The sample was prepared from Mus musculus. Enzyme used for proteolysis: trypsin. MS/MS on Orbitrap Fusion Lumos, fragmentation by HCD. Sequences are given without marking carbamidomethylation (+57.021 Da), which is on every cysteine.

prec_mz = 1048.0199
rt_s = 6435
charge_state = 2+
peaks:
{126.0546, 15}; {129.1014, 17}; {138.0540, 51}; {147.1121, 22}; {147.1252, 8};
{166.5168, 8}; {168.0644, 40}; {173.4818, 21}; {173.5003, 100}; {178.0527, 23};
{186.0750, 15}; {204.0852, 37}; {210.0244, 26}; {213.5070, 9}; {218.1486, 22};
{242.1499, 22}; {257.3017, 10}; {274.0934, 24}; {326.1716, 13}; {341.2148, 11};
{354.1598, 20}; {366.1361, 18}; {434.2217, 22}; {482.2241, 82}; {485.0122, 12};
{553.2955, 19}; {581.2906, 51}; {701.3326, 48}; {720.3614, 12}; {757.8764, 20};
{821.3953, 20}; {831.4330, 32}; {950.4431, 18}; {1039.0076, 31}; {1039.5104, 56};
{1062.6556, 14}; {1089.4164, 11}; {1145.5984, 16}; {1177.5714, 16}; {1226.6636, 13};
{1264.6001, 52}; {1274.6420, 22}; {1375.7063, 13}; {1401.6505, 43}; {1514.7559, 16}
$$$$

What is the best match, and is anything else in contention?
1. (pyro)-QELQVLHSNLETSAQSEAK | 0.99

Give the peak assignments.
129.1014 (y(1)-H2O), 147.1121 (y(1)), 218.1486 (y(2)), 242.1499 (int LQ), 326.1716 (a(3)), 354.1598 (b(3)), 434.2217 (y(4)), 482.2241 (b(4)), 553.2955 (a(5)), 581.2906 (b(5)), 701.3326 (y(13)++), 720.3614 (y(7)), 757.8764 (y(14)++), 821.3953 (y(8)), 831.4330 (b(7)), 950.4431 (y(9)), 1039.0076 (p-H2O++), 1039.5104 (p-NH3++), 1145.5984 (b(10)), 1177.5714 (y(11)), 1264.6001 (y(12)), 1274.6420 (b(11)), 1375.7063 (b(12)), 1401.6505 (y(13)), 1514.7559 (y(14))